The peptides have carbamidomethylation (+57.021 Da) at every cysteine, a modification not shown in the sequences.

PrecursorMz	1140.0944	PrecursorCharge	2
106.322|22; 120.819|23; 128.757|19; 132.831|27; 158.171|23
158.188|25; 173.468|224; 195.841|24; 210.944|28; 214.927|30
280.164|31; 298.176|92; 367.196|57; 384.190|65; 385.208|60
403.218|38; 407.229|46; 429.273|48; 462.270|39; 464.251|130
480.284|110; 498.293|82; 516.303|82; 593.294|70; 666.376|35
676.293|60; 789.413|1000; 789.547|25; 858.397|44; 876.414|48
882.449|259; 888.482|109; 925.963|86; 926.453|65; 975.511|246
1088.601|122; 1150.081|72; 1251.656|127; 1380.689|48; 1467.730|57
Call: LTTLSPAQSEYLSVPVEGPYK - almost certain, 99%
PTMs: none; Monoisotopic mass: 2278.1733 Da; Mass error: +0.4 ppm; Backbone bonds with an ion: 12 of 20; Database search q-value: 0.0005; Protein: Adenosylhomocysteinase (sah1, B6K4J5); Organism: Schizosaccharomyces japonicus; Measured neutral mass: 2278.174 Da; Order not shown by the fragments: L1-L4, P6-Q8, P15-V16, P19-K21
What each peak is: b3-18 = 298.18, int. SPAQ = 384.19, int. TTLS = 403.22, y3 = 407.23, b4 = 429.27, y4 = 464.25, b5-18 = 498.29, b5 = 516.30, y5 = 593.29, b7-18 = 666.38, int. PAQSEY = 676.29, y7 = 789.41, y16^2 = 882.45, y8 = 888.48, y17^2 = 925.96, y9 = 975.51, y10 = 1088.60, y11 = 1251.66, y12 = 1380.69, y13 = 1467.73

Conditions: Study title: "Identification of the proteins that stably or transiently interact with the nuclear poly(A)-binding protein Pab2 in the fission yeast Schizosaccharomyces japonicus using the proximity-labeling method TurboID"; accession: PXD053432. Sample origin: Schizosaccharomyces japonicus. Sample conditions: material: vegetative cells; genotype: parental strain (untagged); treatment: no bait (parental control); extract: streptavidin enrichment of biotinylated proteins. Digestion was done with trypsin. Which instrument and fragmentation? Orbitrap Fusion and HCD.